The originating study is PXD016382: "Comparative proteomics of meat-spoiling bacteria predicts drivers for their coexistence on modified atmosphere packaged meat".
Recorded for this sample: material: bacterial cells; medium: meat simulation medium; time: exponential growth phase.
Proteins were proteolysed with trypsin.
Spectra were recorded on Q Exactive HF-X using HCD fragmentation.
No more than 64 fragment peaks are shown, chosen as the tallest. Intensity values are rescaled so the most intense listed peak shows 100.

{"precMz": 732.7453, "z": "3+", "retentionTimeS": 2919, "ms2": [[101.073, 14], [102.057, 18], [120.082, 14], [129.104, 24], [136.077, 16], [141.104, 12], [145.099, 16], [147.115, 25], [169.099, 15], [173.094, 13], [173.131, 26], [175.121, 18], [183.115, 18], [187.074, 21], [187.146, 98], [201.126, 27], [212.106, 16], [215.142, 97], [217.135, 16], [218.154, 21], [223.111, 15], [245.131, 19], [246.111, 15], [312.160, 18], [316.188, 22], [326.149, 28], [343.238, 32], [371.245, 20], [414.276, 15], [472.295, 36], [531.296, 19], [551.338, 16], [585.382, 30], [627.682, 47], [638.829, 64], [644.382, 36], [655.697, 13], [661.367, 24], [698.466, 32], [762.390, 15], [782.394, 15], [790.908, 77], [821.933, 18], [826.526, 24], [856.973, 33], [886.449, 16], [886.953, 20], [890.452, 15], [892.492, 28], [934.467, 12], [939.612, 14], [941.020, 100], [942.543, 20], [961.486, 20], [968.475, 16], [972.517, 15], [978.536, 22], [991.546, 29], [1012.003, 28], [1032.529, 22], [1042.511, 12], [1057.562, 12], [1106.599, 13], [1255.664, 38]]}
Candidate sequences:
1. TLTPAGETDDKQLQLITPVR	almost certain
Formula: C95H162N26O33
Theoretical neutral mass: 2195.1798 Da
Error: +15.6 ppm
Matched intensity: 41%
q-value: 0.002
Peptide ends: one end was not made by the enzyme
Identified fragments: y1 (175.12), y3 (371.25), y4 (472.30), y5 (585.38), y6 (698.47), y7 (826.53), y8 (939.61), y15++ (856.97), y16++ (892.49), y17++ (941.02), y17+++ (627.68), y18++ (991.55), y18+++ (661.37), b2 (215.14), b3 (316.19), a2 (187.15), immonium Q (101.07), immonium E (102.06)